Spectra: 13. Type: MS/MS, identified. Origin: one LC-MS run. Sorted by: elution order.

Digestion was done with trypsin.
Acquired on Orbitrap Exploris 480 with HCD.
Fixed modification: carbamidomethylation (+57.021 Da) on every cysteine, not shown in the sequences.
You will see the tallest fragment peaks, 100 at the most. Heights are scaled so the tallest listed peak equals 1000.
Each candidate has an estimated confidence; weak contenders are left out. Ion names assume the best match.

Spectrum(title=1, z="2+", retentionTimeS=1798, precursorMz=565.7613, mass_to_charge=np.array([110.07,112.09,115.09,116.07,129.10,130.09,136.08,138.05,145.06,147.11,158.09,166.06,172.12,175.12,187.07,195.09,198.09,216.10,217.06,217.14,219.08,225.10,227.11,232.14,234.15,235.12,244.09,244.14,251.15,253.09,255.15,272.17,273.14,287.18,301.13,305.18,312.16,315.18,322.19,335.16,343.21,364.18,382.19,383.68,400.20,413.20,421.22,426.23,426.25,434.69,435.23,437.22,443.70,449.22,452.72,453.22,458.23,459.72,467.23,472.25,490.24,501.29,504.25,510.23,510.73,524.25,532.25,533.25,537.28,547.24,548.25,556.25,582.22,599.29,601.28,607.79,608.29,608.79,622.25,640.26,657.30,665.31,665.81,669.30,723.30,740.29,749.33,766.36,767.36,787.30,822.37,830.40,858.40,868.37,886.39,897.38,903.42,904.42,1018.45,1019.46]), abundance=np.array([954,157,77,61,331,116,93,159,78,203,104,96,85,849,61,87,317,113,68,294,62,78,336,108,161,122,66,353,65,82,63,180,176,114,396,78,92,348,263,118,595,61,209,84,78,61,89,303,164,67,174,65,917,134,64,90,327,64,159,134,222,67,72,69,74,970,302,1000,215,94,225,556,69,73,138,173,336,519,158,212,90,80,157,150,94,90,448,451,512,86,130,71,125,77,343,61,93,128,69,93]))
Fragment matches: {"Imm-H": 110.07, "y8^2": 443.70, "y7": 749.33, "y8": 886.39, "y1-18": 129.10, "a2": 217.14, "b3": 382.19, "y1": 147.11, "y5-18^2": 273.14, "y2": 234.15, "y1-17": 130.09, "y3": 305.18, "y8-18^2": 434.69, "internal IHGE": 437.22, "b8": 897.38, "b3-18": 364.18}
Sequence: MIHGEEEASK [very strong, 98%]
Modified residues: none | Chemical formula: C46H75N13O18S | Mass error: +0.6 ppm | Cleavages seen: 5 of 9
Looks chimeric with: GSAM[Oxidation]NPVDHPHGGGEGR (3+), giving b2 145.06, y1 175.12, b3 216.10, y2 232.14, y6 532.25, y7 669.30, y8 766.36, y9 903.42, y10 1018.45

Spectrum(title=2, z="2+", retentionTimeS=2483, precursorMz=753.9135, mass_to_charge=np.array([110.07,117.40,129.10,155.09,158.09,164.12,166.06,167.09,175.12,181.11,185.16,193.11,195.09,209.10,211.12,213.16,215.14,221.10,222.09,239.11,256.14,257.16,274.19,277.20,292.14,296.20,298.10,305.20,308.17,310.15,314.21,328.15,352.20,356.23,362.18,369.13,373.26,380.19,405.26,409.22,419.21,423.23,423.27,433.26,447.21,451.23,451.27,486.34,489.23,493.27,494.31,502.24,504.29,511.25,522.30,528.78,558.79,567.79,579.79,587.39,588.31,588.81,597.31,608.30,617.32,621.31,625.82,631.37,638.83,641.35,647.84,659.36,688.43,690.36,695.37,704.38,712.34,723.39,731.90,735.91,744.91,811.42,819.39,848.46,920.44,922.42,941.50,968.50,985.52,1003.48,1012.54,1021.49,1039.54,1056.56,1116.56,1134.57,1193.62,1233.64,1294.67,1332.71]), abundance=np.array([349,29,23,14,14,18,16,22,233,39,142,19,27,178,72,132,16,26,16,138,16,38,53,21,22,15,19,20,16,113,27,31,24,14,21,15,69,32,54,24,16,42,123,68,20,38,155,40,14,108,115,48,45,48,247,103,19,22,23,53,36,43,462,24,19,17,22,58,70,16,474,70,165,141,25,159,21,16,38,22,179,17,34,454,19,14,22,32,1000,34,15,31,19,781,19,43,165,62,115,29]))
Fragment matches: {"y8": 985.52, "y9": 1056.56, "y11^2": 647.84, "y10^2": 597.31, "y7": 848.46, "Imm-H": 110.07, "b5": 522.30, "y1": 175.12, "parent-18^2": 744.91, "internal HA": 209.10, "y6": 688.43, "y10": 1193.62, "y12^2": 704.38, "b4": 451.27, "a2": 185.16, "internal TH": 239.11, "b2": 213.16, "a4": 423.27, "a5": 494.31, "y11": 1294.67, "internal THA": 310.15, "y8^2": 493.27, "y9^2": 528.78, "internal TH-28": 211.12, "y11-18^2": 638.83, "b6": 659.36, "y3": 373.26, "b4-18": 433.26, "b11": 1233.64, "a6": 631.37, "y5": 587.39, "y2": 274.19, "b9^2": 511.25, "b9-18^2": 502.24, "b5-18": 504.29, "b10": 1134.57, "y10-18^2 iso1": 588.81, "internal LTHA": 423.23, "y4": 486.34, "internal HA-28": 181.11, "y2-17": 257.16, "y10-18^2": 588.31, "b7": 819.39, "b9-18": 1003.48, "y8-17": 968.50, "b9": 1021.49, "b12": 1332.71, "b3": 314.21, "internal TH-18": 221.10, "y12-18^2": 695.37, "internal LTH": 352.20, "b10^2": 567.79, "internal THA-18": 292.14, "internal THAH": 447.21, "y9-17": 1039.54, "b11^2": 617.32, "b8": 920.44, "b10-18": 1116.56, "internal HC": 298.10, "b10-18^2": 558.79, "b6-18": 641.35, "internal LT": 215.14, "internal AHC": 369.13, "b3-18": 296.20, "y1-17": 158.09, "y3-17": 356.23}
Sequence: VLTHAHCTTIVVR [very strong, 99%]
Modified residues: only the fixed ones | Chemical formula: C65H111N21O18S | Mass error: -0.8 ppm | Cleavages seen: 12 of 12

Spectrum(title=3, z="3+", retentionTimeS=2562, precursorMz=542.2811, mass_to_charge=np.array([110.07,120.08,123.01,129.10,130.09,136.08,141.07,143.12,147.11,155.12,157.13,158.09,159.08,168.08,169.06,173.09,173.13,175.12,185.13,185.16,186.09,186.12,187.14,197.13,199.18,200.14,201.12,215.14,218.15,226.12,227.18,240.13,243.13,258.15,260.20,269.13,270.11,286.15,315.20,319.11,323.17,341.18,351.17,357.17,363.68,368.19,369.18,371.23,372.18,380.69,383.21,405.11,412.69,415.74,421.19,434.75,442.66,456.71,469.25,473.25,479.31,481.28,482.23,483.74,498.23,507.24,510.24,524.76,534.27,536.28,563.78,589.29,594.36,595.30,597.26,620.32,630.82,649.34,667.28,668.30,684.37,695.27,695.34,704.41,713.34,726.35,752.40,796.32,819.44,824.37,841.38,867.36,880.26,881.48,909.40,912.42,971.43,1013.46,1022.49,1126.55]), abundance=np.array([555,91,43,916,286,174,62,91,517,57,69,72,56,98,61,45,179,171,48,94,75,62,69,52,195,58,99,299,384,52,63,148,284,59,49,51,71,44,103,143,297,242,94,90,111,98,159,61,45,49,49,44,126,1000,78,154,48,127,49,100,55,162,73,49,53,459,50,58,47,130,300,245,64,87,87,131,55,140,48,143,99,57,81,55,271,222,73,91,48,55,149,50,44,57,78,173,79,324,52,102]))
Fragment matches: {"y1-18": 129.10, "Imm-H": 110.07, "y1": 147.11, "y10^2": 507.24, "y2": 218.15, "y10": 1013.46, "y11^2": 563.78, "internal IT": 215.14, "y1-17": 130.09, "y6": 589.29, "y7": 726.35, "internal II-28": 199.18, "y9": 912.42, "b5-18": 481.28, "b4-17": 369.18, "y8": 841.38, "internal GTV-18": 240.13, "y12^2": 620.32, "parent-18^3": 536.28, "y9^2": 456.71, "y7^2": 363.68, "y11": 1126.55, "y2-17": 201.12, "b2-18": 168.08, "b4-18": 368.19, "b12-18^2": 595.30, "b14-18^2": 695.34, "y8^2": 421.19, "b2": 186.09, "a2": 158.09, "b3-17": 270.11, "internal IT-28": 187.14, "b6-18": 594.36, "internal II": 227.18, "internal GT-18": 141.07, "b2-17": 169.06, "internal GTVI": 371.23, "internal GTV": 258.15, "y2-18": 200.14, "internal GT": 159.08, "b13-18^2": 630.82, "y10-18^2": 498.23, "internal IT-18": 197.13, "b3-18": 269.13, "internal TA": 173.09, "y6-18^2": 286.15}
Sequence: QGTVIITADHGNAEAK [very strong, 99%]
Modified residues: none | Chemical formula: C68H113N21O25 | Mass error: -0.1 ppm | Cleavages seen: 10 of 15

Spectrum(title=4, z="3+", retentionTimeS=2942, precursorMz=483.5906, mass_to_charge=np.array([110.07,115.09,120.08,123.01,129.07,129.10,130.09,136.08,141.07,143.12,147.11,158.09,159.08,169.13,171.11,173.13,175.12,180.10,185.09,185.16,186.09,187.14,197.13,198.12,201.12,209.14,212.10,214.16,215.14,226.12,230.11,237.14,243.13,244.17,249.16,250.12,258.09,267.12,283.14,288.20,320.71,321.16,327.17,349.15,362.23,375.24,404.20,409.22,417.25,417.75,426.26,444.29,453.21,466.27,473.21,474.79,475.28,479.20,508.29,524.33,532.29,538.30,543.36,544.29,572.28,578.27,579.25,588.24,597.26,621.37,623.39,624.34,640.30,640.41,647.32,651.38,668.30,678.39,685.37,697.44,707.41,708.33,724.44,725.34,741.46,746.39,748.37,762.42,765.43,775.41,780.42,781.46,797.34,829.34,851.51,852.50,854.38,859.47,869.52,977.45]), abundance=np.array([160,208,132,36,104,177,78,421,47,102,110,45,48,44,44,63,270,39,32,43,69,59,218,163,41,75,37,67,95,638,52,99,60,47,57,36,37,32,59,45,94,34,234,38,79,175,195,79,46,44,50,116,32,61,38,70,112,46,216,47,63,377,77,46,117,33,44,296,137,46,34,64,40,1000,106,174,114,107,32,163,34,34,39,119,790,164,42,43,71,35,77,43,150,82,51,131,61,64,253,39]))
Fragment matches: {"Imm-Y": 136.08, "y3": 404.20, "y1-18": 129.10, "y6": 746.39, "b5-18": 572.28, "y1": 147.11, "y5": 647.32, "b4-18": 409.22, "y1-17": 130.09, "a2": 214.16, "y7": 859.47, "y4": 532.29, "b6-18": 685.37}
Sequence: QIANYLVDKPCK [strong, 90%]
Modified residues: only the fixed ones | Chemical formula: C64H105N17O19S | Mass error: +0.4 ppm | Cleavages seen: 6 of 11
Looks chimeric with: HVSESGAELYSIR (3+), giving y1 175.12, b2 237.14, y2 288.20, y3 375.24, b4 453.21, y4 538.30, b6 597.26, y5 651.38, b7 668.30, y6 780.42, b8 797.34

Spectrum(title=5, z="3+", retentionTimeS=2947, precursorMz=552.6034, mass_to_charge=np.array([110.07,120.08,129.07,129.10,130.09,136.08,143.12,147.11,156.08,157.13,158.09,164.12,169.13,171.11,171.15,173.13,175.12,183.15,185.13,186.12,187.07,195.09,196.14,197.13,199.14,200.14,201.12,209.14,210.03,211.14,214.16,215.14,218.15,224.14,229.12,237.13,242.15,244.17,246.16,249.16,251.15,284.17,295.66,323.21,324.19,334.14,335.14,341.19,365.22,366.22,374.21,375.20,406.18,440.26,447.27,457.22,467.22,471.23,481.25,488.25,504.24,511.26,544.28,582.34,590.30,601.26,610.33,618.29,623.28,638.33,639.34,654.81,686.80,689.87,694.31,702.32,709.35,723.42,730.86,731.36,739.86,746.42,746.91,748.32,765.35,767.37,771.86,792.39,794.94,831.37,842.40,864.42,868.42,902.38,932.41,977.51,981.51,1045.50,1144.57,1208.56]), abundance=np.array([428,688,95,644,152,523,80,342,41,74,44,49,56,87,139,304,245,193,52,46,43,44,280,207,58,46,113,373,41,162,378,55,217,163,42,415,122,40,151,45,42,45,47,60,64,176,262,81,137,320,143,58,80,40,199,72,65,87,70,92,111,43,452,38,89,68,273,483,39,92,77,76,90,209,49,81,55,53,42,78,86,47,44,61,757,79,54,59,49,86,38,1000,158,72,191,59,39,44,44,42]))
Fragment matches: {"Imm-Y": 136.08, "y1": 175.12, "y11^2": 686.80, "b2": 171.11, "y13-64^2": 739.86, "a2": 143.12, "y11-64^2": 654.81, "y3": 467.22, "y6-64": 792.39, "y5": 709.35, "y13^2": 771.86, "y1-17": 158.09}
Sequence: LGLSEGDKM[Oxidation]EIYER [strong, 90%]
Modified residues: oxidation on M9 | Chemical formula: C70H114N18O26S | Mass error: +0.7 ppm | Cleavages seen: 6 of 13

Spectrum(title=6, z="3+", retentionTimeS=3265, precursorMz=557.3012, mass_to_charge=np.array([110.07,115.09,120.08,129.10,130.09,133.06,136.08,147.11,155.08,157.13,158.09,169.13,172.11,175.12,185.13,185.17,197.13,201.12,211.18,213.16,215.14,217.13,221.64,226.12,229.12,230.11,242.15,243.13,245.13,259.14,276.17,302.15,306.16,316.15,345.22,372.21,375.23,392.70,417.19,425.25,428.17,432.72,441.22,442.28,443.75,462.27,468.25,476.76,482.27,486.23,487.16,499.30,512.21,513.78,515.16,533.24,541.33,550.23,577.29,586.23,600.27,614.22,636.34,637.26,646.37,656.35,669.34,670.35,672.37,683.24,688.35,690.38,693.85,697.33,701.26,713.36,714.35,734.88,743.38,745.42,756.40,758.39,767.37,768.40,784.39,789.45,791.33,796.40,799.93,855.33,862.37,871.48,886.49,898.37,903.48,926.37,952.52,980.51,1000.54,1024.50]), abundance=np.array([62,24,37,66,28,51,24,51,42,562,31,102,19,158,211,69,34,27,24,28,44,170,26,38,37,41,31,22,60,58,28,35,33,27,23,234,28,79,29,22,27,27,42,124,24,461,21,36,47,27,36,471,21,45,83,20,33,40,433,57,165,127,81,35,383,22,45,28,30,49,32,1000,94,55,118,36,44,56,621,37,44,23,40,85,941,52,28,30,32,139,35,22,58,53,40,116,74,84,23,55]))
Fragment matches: {"y6": 690.38, "b7": 784.39, "y13^2": 743.38, "a2": 157.13, "y4": 462.27, "y5": 577.29, "b2": 185.13, "y1": 175.12, "internal PV-28": 169.13, "y12^2": 693.85, "b9": 980.51, "y11^2": 636.34, "b7^2": 392.70, "a9": 952.52, "internal IV-28": 185.17, "y8": 886.49, "y2-17": 259.14, "y13-17^2": 734.88, "y7": 789.45, "a7": 756.40, "b8^2": 441.22, "b7-17": 767.37, "internal ID": 229.12, "internal PV": 197.13, "y14^2": 799.93, "y1-17": 158.09, "y6-18": 672.37, "y3": 375.23, "b6": 670.35, "internal IV": 213.16, "y2": 276.17, "internal IDS": 316.15, "internal VDRD": 486.23, "internal VT": 201.12, "b8-17^2": 432.72, "y8^2": 443.75, "y9": 1000.54}
Sequence: AIVDRDNPVIDSVTR [very strong, 99%]
Modified residues: none | Chemical formula: C70H120N22O25 | Mass error: +1.4 ppm | Cleavages seen: 13 of 14
Looks chimeric with: DM[Oxidation]DHVSPGAPFGPGIR (3+), giving y3 345.22, y4 442.28, y5 499.30, b4 515.16, b5 614.22, y6 646.37, b6 701.26, b8 855.33, y9 871.48, b9 926.37

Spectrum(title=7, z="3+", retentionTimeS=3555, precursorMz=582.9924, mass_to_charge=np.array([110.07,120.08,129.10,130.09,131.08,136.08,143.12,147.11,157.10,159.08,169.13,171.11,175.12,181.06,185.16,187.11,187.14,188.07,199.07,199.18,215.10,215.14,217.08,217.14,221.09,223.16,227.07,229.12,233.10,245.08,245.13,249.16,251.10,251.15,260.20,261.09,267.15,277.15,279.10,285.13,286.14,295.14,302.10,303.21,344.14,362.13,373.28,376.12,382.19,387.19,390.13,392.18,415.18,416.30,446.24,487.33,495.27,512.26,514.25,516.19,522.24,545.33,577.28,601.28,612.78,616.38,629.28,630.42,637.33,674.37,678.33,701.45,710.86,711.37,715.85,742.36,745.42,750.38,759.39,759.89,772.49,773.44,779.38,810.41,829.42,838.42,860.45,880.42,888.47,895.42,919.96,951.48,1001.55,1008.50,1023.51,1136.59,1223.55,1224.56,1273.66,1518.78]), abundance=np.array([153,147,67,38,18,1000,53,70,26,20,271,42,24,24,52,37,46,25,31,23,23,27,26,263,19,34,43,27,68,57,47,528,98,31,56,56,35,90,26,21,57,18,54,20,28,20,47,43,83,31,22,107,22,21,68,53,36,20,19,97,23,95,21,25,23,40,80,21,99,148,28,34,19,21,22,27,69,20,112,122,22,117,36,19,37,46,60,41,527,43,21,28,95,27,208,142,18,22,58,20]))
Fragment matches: {"Imm-Y": 136.08, "internal IDY": 392.18, "b12^2": 637.33, "y1": 147.11, "b2^2": 129.10, "y2": 260.20, "y3": 373.28, "y3^2": 187.14, "y1-17": 130.09, "y7": 701.45, "y8": 772.49, "y6": 630.42}
Sequence: KKDDPIDYAAGVTLLK [very strong, 99%]
Modified residues: none | Chemical formula: C79H131N19O25 | Mass error: -0.6 ppm | Cleavages seen: 8 of 15
Looks chimeric with: IMEDYGTPFHIYDEEAIRK (4+), giving b2 245.13, y2 303.21, y3 416.30, y4 487.33, y5 616.38, y6 745.42, y7 860.45, y8 1023.51, y9 1136.59, y10 1273.66

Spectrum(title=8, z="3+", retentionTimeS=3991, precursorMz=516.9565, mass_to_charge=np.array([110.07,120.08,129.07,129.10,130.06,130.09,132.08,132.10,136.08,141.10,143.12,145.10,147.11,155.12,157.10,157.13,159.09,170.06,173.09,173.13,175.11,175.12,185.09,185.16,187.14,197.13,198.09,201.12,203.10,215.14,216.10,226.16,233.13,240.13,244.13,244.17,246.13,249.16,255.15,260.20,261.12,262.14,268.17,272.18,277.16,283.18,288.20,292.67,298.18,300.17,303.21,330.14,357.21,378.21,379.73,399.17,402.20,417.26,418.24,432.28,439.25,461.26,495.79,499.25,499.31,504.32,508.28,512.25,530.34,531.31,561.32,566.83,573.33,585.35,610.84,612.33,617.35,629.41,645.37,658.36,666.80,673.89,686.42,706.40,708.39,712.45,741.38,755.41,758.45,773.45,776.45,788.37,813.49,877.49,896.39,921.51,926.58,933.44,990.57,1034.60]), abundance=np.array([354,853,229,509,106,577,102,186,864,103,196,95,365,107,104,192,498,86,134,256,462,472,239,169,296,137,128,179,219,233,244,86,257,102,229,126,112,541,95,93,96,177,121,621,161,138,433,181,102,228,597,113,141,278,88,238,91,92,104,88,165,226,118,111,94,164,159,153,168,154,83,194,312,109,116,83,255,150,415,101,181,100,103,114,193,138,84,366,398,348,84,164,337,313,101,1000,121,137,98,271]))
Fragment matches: {"y7": 921.51, "Imm-Y": 136.08, "y2": 303.21, "Imm-W": 159.09, "y1": 175.12, "y5": 645.37, "y6": 758.45, "y8": 1034.60, "b3": 216.10, "b2": 129.07, "y7^2": 461.26, "internal IDK": 357.21, "b3-18": 198.09, "y9^2": 610.84, "y3": 418.24, "y6^2": 379.73}
Sequence: AGSLWIYLNIDKR [very strong, 99%]
Modified residues: none | Chemical formula: C72H113N19O19 | Mass error: +1.1 ppm | Cleavages seen: 10 of 12
Looks chimeric with: TGKDPIEVFETALK (3+), giving y1 147.11, y2 260.20, b4 402.20, y4 432.28, b5 499.25, y5 561.32, b6 612.33, y6 708.39, b7 741.38

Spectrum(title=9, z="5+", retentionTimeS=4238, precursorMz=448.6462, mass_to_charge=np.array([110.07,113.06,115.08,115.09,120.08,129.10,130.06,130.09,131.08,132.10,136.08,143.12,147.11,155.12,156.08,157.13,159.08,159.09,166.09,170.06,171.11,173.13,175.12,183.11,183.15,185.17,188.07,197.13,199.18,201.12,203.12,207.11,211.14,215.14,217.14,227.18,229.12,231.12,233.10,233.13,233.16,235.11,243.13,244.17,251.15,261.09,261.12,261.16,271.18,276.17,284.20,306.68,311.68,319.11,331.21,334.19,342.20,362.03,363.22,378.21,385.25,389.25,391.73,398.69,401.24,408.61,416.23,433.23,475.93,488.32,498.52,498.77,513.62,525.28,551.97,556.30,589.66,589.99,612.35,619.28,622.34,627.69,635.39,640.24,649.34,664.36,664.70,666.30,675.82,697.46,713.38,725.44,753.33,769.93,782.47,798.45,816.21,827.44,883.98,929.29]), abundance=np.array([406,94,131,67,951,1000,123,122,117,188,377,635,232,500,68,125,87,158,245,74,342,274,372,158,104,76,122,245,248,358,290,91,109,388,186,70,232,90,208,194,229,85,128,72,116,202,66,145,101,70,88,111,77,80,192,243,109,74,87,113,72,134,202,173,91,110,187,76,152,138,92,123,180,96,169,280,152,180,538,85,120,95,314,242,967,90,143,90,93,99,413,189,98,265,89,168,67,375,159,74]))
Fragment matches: {"y10^2": 649.34, "Imm-F": 120.08, "y11^2": 713.38, "Imm-H": 110.07, "y13^2": 827.44, "y1": 175.12, "a2": 203.12, "y9^2": 556.30, "y12^2": 769.93, "y3": 331.21, "y12^3": 513.62, "y14^3 iso1": 589.99, "y13^3": 551.97, "y14^2": 883.98, "Imm-W": 159.09, "y11^3": 475.93, "y14^3": 589.66, "y6": 622.34, "internal LLD": 342.20, "y5": 525.28, "b2": 231.12, "y6^2": 311.68, "y10^3": 433.23}
Sequence: VMELLDLKWFRWPGHGVR [very strong, 99%]
Modified residues: none | Chemical formula: C106H159N29O23S | Mass error: +2.8 ppm | Cleavages seen: 11 of 17

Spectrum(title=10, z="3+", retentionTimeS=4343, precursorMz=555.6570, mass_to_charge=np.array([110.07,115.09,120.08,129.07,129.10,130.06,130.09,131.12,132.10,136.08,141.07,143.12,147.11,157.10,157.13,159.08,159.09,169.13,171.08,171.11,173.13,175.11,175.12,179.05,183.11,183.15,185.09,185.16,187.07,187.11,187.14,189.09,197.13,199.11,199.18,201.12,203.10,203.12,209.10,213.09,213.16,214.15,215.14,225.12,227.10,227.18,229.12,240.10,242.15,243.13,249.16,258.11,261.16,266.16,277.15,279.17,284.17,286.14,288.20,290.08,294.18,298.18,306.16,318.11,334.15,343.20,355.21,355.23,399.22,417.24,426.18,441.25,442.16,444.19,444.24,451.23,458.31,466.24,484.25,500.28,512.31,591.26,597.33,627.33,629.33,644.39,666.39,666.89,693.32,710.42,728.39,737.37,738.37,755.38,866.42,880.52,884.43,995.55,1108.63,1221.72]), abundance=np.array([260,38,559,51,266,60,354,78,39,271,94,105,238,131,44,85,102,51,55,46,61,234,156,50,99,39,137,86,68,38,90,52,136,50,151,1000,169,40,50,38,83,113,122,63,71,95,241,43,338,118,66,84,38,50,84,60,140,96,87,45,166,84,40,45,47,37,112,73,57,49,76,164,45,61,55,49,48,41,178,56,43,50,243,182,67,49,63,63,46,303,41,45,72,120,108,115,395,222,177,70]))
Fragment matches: {"y1-17": 130.09, "y6": 710.42, "y1-18": 129.10, "Imm-H": 110.07, "y5": 597.33, "y1": 147.11, "a2": 175.11, "y9": 995.55, "y4": 484.25, "y10": 1108.63, "b2": 203.10, "y2": 284.17, "b2-18": 185.09, "y8": 880.52, "y3": 355.21, "internal LDG": 286.14, "b3-18": 298.18, "internal LQI": 355.23, "y11": 1221.72, "y12-17^2": 666.89, "y12-18^2": 666.39, "internal ILDG": 399.22, "b4": 444.24, "y2-18": 266.16, "internal LEAH": 451.23, "y4-18": 466.24, "internal TLQ": 343.20}
Sequence: TTLQILDGILLEAHK [very strong, 99%]
Modified residues: none | Chemical formula: C75H129N19O23 | Mass error: -1.0 ppm | Cleavages seen: 11 of 14

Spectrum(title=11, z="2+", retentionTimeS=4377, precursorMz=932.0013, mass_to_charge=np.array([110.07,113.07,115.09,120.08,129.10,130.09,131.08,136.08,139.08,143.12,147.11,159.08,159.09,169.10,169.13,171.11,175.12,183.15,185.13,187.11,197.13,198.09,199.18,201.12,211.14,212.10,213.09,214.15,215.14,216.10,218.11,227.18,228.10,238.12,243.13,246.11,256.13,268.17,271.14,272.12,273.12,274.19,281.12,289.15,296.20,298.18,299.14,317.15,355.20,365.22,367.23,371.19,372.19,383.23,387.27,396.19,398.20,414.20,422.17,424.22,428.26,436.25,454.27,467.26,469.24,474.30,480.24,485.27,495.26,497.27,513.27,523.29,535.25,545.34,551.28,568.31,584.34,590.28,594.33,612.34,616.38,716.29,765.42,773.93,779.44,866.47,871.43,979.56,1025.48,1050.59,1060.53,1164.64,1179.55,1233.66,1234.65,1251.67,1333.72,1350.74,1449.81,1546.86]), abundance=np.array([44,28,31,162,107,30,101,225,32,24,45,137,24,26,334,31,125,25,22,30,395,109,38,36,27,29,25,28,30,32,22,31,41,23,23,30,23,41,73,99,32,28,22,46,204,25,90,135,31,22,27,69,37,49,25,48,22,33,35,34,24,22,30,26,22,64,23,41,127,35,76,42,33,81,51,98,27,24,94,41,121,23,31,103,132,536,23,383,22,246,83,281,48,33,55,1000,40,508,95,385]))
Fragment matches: {"y12": 1251.67, "y8": 866.47, "y13": 1350.74, "internal PV": 197.13, "y15": 1546.86, "y9": 979.56, "internal PV-28": 169.13, "y11": 1164.64, "y10": 1050.59, "Imm-Y": 136.08, "internal PVV": 296.20, "b2": 159.08, "b4": 317.15, "y7": 779.44, "b6-18": 495.26, "y1": 175.12, "y6": 616.38, "b3-18": 198.09, "y15^2": 773.93, "a2": 131.08, "internal PVVSNA": 568.31, "y14": 1449.81, "b7-18": 594.33, "b4-18": 299.14, "y5": 545.34, "b6": 513.27, "y4": 474.30, "y12-17": 1234.65, "internal PVVS": 383.23, "b5-18": 396.19, "a4": 289.15, "b7": 612.34, "a6": 485.27, "internal SGT-18": 228.10, "y13-17": 1333.72, "internal VSNA": 372.19, "internal IS": 201.12, "internal PVVSN": 497.27, "y12-18": 1233.66, "b5": 414.20, "internal SNA": 273.12, "b3": 216.10, "internal GTPV": 355.20, "y15-17^2": 765.42, "internal VS": 187.11, "internal SGT": 246.11, "y2": 274.19, "a7": 584.34, "internal VS-18": 169.10, "y3": 387.27, "internal TPV": 298.18, "internal GTP": 256.13, "internal GTP-18": 238.12, "internal AI": 185.13}
Sequence: ASGTPVVSNAISYAASLVR [very strong, 99%]
Modified residues: none | Chemical formula: C81H135N23O27 | Mass error: -0.9 ppm | Cleavages seen: 17 of 18
Looks chimeric with: LPLAAEADEDATYVFQPDLTVICDK (3+), giving y1 147.11, b2 211.14, y3 422.17, y4 535.25, b10 1025.48, y9 1060.53

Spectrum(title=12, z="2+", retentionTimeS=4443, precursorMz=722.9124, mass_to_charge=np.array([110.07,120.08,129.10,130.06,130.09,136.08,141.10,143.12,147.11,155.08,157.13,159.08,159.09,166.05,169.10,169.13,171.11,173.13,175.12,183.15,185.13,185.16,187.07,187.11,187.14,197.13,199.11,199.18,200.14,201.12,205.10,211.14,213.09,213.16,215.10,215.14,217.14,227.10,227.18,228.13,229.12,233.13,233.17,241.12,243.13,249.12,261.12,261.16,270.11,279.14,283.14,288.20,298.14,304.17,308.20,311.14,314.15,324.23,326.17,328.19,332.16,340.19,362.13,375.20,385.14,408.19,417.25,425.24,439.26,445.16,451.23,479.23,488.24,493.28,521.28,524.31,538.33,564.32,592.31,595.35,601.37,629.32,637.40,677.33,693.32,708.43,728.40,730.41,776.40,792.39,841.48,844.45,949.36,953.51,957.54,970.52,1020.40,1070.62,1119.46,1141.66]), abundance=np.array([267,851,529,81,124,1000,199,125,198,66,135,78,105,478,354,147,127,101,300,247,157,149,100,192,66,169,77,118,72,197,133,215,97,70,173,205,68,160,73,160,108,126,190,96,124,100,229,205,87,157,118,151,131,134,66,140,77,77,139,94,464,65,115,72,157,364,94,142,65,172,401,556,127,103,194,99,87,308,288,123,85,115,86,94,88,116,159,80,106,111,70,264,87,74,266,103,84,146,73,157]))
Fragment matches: {"Imm-F": 120.08, "y1": 175.12, "y8": 957.54, "b8": 844.45, "y10": 1141.66, "y2": 288.20, "y9": 1070.62, "b3": 304.17, "b2": 205.10, "y3": 417.25, "b6": 601.37, "y6": 730.41, "b4": 375.20}
Sequence: FGVALLNEALELR [very strong, 99%]
Modified residues: none | Chemical formula: C66H109N17O19 | Mass error: +1.2 ppm | Cleavages seen: 10 of 12

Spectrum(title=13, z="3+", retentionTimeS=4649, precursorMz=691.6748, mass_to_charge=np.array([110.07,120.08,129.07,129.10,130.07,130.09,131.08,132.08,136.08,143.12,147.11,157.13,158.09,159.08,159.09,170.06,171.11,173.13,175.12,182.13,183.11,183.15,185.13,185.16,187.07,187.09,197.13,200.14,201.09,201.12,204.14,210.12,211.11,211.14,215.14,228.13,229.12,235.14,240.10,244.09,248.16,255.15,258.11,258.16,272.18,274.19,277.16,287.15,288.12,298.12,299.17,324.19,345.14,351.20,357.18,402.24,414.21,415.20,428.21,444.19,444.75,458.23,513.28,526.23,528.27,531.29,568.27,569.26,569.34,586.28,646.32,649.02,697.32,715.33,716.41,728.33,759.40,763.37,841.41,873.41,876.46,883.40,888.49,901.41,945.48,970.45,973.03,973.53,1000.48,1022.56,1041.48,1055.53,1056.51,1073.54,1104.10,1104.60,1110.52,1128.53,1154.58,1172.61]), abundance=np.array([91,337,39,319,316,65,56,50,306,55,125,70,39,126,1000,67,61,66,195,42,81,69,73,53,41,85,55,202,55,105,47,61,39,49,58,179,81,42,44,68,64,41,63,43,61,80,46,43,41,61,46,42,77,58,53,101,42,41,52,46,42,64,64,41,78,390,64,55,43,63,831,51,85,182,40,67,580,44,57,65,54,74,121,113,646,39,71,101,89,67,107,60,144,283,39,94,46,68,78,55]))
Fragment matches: {"Imm-W": 159.09, "y5": 646.32, "y7": 945.48, "y6": 759.40, "y4": 531.29, "y8": 1073.54, "internal VQ-28": 200.14, "y1": 175.12, "b7": 715.33, "internal VQ": 228.13, "y8-17": 1056.51, "b2": 159.08, "b8": 901.41, "internal LD-28": 201.12, "y3": 402.24, "b9": 1000.48, "b7-18": 697.32, "internal LD": 229.12, "y2": 274.19, "y8-18^2": 528.27, "b4": 345.14, "b8-18": 883.40, "internal GEG": 244.09, "b10": 1128.53, "a8": 873.41, "y4-18": 513.28, "b6-18": 568.27, "b5": 458.23, "internal QE": 258.11, "b6": 586.28, "internal GL": 171.11, "y8-18": 1055.53, "a2": 131.08, "internal GL-28": 143.12, "y9": 1172.61, "internal EQV": 357.18, "internal EGLQ": 428.21, "b10-18": 1110.52, "internal QEW": 444.19, "internal GLQ": 299.17, "internal QE-18": 240.10, "internal WVQ": 414.21, "internal EWV": 415.20, "b3": 288.12, "internal GE": 187.07, "y1-17": 158.09}
Sequence: TGEGLQEWVQWLDEQVR [very strong, 99%]
Modified residues: none | Chemical formula: C92H137N25O30 | Mass error: +3.0 ppm | Cleavages seen: 15 of 16